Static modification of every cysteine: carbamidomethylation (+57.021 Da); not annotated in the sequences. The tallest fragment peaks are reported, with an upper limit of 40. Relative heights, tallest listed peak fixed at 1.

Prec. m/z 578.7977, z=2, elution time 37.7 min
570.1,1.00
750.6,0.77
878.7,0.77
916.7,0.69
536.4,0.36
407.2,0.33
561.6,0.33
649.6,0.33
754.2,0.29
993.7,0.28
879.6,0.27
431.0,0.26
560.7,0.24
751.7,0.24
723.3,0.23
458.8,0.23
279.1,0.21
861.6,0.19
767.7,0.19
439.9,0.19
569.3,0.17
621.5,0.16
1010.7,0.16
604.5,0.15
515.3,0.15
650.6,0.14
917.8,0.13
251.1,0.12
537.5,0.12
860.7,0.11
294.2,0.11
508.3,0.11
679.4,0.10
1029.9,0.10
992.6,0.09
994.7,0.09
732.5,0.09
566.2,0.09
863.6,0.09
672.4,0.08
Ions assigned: 294.2 y2 +FK, 536.4 y4 +EL, 649.6 y5 +L, 750.6 y6 +T, 878.7 y7 +Q, 439.9 y7(2+), 993.7 y8 +D, 279.1 b2 +YD, 508.3 b4 +QT, 621.5 b5 +L, 863.6 b7 +EL, 1010.7 b8 +F, 860.7 y7-H2O, 861.6 y7-NH3, 604.5 b5-NH3, 992.6 b8-H2O, 251.1 a2, 407.2 b3 or y3, 732.5 b6-H2O or y6-H2O, 570.1 prec-H2O(2+), 537.5 y4 iso1, 650.6 y5 iso1, 751.7 y6 iso1, 879.6 y7 iso1, 994.7 y8 iso1
Rank 1: YDQTLELFK (99%)
PTMs: none | Elemental formula: C54H81N11O17 | Bonds covered: 7 of 8 | Source protein: Histidine--tRNA ligase (hisS, P62372) | Position in protein: 232-240

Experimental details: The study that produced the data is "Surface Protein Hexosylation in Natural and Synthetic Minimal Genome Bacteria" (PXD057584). The study's record names Mycoplasmoides genitalium G37 and Mycoplasma mycoides subsp. capri str. GM12. Sample conditions: strain: JCVI-Syn3A; material: membrane-enriched cell fraction; genotype: synthetic minimal genome; medium: SP4 medium with 3 mg/mL maltose; time: stationary phase; extract: trypsin/Lys-C digest, C18 cleanup. Peptides were generated by digestion with trypsin. For these measurements the instrument was LTQ Orbitrap Velos Pro. Fragment m/z values are accurate only to about 0.5.